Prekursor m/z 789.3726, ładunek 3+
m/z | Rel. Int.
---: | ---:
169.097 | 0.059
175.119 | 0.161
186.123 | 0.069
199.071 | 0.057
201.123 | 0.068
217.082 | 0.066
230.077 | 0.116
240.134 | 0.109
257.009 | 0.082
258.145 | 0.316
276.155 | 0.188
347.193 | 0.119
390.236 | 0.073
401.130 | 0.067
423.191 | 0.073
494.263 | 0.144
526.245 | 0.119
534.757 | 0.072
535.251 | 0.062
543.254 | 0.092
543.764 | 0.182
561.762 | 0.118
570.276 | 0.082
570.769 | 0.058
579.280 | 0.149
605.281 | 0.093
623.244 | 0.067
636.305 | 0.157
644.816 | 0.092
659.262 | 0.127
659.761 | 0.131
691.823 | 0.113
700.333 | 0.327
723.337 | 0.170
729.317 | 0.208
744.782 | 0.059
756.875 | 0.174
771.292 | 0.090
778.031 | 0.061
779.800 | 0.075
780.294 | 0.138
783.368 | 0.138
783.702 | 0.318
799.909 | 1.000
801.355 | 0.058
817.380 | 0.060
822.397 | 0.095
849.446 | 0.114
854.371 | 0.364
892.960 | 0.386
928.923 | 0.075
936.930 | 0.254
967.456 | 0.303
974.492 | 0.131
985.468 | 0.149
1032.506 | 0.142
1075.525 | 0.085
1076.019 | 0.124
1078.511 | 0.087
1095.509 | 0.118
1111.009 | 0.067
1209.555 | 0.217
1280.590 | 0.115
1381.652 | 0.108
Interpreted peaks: 276.16 = y2, 347.19 = y3, 494.26 = y4, 723.34 = y6, 854.37 = y7, 967.46 = y8, 1095.51 = y9, 1209.56 = y10, 605.28 = y10^2, 1280.59 = y11, 1381.65 = y12, 543.25 = b4, 729.32 = b6, 985.47 = b8, 543.76 = b9^2, 579.28 = b10^2, 636.31 = b11^2, 700.33 = b12^2, 756.88 = b13^2, 822.40 = b14^2, 936.93 = b16^2, 258.15 = y2-H2O, 534.76 = b9-H2O^2, 535.25 = b9-NH3^2, 570.28 = b10-H2O^2, 570.77 = b10-NH3^2, 691.82 = b12-NH3^2, 783.37 = precursor-H2O^3, 783.70 = precursor-NH3^3, 230.08 = int. ND
Proposed peptide: ERQEGEAK[+57.0215]TANQLMNDFAEK
Estimated probability: 70%
Next best: none of these [30%]

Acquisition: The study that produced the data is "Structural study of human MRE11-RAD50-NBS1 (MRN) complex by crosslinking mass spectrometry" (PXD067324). The biological source of the sample is Homo sapiens. Sample conditions: material: purified recombinant MRN complex with ATM and DNA; strain: Expi293F (expression host); treatment: BS3 crosslinking with 80 bp dsDNA, ATP and ATM; extract: in-gel trypsin digest. Digest: trypsin. The instrument was Orbitrap Exploris 480. Note that fragments of known charge are reported as if singly charged.